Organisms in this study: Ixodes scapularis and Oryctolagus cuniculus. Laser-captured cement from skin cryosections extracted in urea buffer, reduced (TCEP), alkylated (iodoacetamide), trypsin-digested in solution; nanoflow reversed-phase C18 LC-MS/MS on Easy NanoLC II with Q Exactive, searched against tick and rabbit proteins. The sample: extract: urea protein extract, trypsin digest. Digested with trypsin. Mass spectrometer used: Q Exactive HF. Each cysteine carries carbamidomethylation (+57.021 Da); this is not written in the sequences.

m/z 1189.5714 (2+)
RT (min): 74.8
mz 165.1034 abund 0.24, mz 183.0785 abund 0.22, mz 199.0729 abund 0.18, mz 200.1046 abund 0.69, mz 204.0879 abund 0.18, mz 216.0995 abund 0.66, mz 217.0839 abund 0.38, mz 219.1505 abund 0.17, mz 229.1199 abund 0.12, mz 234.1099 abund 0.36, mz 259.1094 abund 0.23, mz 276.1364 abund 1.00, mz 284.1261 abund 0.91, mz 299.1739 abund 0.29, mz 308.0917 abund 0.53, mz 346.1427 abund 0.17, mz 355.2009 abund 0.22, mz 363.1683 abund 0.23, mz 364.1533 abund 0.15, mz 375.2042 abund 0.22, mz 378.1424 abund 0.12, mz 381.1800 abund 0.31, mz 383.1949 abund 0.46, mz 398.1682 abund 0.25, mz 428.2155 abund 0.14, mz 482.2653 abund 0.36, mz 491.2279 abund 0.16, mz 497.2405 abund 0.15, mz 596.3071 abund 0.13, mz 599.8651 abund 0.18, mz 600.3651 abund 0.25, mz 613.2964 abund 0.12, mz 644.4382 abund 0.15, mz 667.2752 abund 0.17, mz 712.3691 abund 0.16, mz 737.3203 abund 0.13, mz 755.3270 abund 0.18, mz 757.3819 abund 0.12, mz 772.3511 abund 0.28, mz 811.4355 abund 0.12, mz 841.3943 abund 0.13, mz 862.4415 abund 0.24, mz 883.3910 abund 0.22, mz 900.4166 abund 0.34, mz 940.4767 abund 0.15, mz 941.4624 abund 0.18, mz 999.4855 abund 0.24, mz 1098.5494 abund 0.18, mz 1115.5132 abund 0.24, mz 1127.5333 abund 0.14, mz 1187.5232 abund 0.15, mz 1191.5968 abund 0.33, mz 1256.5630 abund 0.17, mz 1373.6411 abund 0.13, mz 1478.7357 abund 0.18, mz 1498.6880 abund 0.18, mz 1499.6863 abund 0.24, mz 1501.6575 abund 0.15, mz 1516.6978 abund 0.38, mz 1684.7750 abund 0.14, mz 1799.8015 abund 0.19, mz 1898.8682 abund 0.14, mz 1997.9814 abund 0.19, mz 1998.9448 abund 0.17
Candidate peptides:
1. AQVETNEQGTESKNPADVVFQS (high, 99%)
PTMs: none; Precursor error: +10.5 ppm; Protein match: Cuticular protein, putative (IscW_ISCW024407, B7PPI1); Protein's organism: Ixodes scapularis; Precursor neutral mass: 2377.128 Da; Specificity: one end was not made by the enzyme
Fragment ions: {"183.0785": "b_2-NH3+", "200.1046": "b_2+", "216.0995": "y_2-H2O+", "217.0839": "y_2-NH3+", "229.1199": "internal-VE", "234.1099": "y_2+", "276.1364": "internal-FQ", "284.1261": "internal-PAD", "299.1739": "b_3+", "363.1683": "y_3-H2O+", "364.1533": "y_3-NH3+", "375.2042": "internal-VFQ", "381.1800": "y_3+", "383.1949": "internal-PADV", "398.1682": "internal-NPAD", "428.2155": "b_4+", "482.2653": "internal-PADVV", "596.3071": "y_11++", "755.3270": "b_7-NH3+", "772.3511": "b_7+", "862.4415": "y_8+", "883.3910": "b_8-NH3+", "900.4166": "b_8+", "999.4855": "b_19++", "1187.5232": "b_11+", "1191.5968": "y_11+", "1256.5630": "b_12-H2O+", "1478.7357": "y_14+", "1498.6880": "b_14-H2O+", "1499.6863": "b_14-NH3+", "1516.6978": "b_14+", "1684.7750": "b_16+", "1799.8015": "b_17+", "1898.8682": "b_18+", "1997.9814": "b_19+"}